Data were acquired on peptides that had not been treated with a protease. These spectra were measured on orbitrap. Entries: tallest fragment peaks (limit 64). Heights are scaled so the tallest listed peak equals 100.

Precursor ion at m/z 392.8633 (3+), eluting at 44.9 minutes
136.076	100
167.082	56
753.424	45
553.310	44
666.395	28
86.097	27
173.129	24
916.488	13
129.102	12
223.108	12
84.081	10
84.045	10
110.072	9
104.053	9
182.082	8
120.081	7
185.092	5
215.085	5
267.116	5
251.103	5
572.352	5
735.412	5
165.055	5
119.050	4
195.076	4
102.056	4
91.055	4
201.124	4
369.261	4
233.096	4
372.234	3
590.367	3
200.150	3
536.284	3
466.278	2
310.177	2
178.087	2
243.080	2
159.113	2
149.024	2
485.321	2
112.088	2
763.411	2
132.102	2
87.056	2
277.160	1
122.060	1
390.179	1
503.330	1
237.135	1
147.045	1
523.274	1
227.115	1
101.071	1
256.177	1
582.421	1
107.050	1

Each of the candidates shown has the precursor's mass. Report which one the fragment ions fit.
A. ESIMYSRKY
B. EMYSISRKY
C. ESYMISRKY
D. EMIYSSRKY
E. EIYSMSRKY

EMYSISRKY, candidate B.

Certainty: 99%
What each peak is: imm E-H2O (84.045); imm K-NH3 (84.081); imm L/I (86.097); a1 (102.056); imm M (104.053); imm R-NH3 (112.088); imm Y (136.076); int(SI-CO) (173.129); y1 (182.082); int(SI) (201.124); int(YS-CO) (223.108); a2 (233.096); b2-H2O (243.080); int(YS) (251.103); y4^2 (277.160); y2 (310.177); int(SRK) (372.234); y3 (466.278); int(ISRK) (485.321); y4-NH3 (536.284); y4 (553.310); y5 (666.395); y6-H2O (735.412); y6 (753.424); y7 (916.488)